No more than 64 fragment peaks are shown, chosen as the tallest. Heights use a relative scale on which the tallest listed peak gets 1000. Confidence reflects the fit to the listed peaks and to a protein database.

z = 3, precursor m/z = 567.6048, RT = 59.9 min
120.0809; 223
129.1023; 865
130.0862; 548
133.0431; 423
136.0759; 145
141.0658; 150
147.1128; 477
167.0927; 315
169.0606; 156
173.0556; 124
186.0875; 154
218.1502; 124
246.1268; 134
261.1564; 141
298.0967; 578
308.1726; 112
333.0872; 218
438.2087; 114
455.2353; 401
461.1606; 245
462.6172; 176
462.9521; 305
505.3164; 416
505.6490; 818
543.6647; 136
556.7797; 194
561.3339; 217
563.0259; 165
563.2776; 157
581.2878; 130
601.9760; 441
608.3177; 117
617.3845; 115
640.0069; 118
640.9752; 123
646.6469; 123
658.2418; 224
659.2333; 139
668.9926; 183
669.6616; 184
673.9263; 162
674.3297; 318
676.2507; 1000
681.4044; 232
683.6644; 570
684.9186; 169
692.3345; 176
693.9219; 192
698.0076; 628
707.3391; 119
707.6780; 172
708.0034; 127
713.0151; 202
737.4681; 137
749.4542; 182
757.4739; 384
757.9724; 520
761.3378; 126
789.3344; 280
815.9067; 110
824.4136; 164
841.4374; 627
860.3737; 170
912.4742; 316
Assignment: C(+57.02)HYTNIAC(+57.02)LLH(+57.02)NK (90%)
Chemical formula: C72H113N23O21S2 | Theoretical neutral mass: 1699.7923 Da | Mass error: +0.2 ppm | Cleavages seen: 9 of 12 | Protein: Lysosomal aspartic protease (LOC113500335, A0A7E5W890) | Location: 97-109 | Neutral mass: 1699.793 Da
Ions assigned: 129.1023 [y1-H2O], 130.0862 [y1-NH3], 133.0431 [a1], 136.0759 [Imm-Y], 147.1128 [y1], 261.1564 [y2], 298.0967 [b2], 438.2087 [y3-NH3], 455.2353 [y3], 461.1606 [b3], 581.2878 [int C(+57.02)LLH(+57.02)], 658.2418 [b5-H2O], 676.2507 [b5], 681.4044 [y5], 761.3378 [a6], 789.3344 [b6], 824.4136 [y6-NH3], 841.4374 [y6], 860.3737 [b7], 912.4742 [y7]

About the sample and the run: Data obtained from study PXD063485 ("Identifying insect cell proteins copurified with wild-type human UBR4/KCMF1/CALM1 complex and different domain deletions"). Derived from Trichoplusia ni. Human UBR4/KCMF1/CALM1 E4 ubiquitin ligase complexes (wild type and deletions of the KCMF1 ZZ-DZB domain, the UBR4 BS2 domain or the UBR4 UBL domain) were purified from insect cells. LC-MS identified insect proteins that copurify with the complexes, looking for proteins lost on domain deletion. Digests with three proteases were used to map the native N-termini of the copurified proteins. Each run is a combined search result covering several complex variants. Recorded for this sample: strain: High Five cells; material: purified recombinant human UBR4/KCMF1/CALM1 complex with copurified insect proteins; extract: HisTrap affinity and size-exclusion purification. Digestion was done with trypsin. Acquisition details: instrument Orbitrap Exploris 480, fragmentation HCD.